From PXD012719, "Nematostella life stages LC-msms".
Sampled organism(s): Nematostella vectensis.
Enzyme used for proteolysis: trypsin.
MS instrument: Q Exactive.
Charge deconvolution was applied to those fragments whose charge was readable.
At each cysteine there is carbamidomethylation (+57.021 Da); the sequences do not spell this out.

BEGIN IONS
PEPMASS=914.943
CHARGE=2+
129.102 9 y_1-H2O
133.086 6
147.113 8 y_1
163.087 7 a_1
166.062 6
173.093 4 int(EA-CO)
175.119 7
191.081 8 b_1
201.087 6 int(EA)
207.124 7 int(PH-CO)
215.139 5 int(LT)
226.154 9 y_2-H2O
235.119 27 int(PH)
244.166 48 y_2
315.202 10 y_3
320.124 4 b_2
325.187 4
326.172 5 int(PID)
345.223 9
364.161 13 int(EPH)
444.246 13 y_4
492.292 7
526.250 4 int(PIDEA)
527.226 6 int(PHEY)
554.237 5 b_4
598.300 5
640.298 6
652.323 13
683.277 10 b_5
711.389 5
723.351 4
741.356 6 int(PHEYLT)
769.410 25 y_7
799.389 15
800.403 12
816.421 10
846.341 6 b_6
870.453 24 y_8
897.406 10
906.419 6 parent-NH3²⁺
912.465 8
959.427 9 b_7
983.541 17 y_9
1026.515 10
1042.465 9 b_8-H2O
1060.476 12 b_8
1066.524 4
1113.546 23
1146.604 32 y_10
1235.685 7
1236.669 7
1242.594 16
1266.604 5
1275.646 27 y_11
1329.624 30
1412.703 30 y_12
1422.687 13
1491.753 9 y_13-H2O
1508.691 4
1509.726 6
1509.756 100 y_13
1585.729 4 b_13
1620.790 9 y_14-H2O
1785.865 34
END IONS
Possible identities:
- [+43.0058]-FEPHEYLTPIDEAPK, 85%
Formula: C84H121N19O27; Explained intensity: 65%; Backbone bonds with an ion: 12 of 14; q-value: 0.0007; Source protein: Rho GDP-dissociation inhibitor 3 (NEMVEDRAFT_v1g170702, A7SHH6); Position in protein: 154-168; Taxon: Nematostella vectensis; Residues whose order the peaks leave open: P9-D11